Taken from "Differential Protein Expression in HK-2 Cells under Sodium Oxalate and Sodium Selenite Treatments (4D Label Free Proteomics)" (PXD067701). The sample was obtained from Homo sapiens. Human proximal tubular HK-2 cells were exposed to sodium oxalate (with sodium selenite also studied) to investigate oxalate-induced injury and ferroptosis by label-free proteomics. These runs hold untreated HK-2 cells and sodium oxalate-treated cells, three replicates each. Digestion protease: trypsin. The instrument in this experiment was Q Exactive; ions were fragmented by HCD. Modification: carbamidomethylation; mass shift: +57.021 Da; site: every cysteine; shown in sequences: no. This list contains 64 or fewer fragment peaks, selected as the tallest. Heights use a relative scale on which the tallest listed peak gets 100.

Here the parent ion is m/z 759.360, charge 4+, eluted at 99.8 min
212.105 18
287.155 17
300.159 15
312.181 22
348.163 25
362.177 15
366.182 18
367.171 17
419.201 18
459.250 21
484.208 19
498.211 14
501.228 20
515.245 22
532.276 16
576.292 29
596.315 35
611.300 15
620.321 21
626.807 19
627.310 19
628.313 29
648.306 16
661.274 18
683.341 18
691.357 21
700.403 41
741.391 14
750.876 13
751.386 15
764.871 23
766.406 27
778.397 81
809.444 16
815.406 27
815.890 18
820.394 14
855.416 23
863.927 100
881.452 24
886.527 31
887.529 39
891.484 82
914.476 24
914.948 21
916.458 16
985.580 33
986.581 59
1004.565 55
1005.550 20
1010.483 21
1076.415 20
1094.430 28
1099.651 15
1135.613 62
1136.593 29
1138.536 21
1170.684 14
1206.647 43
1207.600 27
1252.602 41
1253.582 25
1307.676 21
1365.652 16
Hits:
- QWWFGGGCDLTPTYLNQEDAVHFHR (prob. 99%)
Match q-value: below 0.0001
Organism: Homo sapiens
Annotation:
a2	287.16
int. TPT	300.16
y2	312.18
int. PTY	362.18
y3	459.25
b3-NH3	484.21
b3	501.23
y14^3	576.29
y4	596.32
y10^2	626.81
y10^2 iso1	627.31
b4	648.31
y11^2	683.34
y12^2	764.87
y6	766.41
y13^2	815.41
y14-NH3^2	855.42
y14^2	863.93
y7	881.45
y8	1010.48
b9-H2O	1076.42
b9	1094.43
y9	1138.54
y10	1252.60
y11	1365.65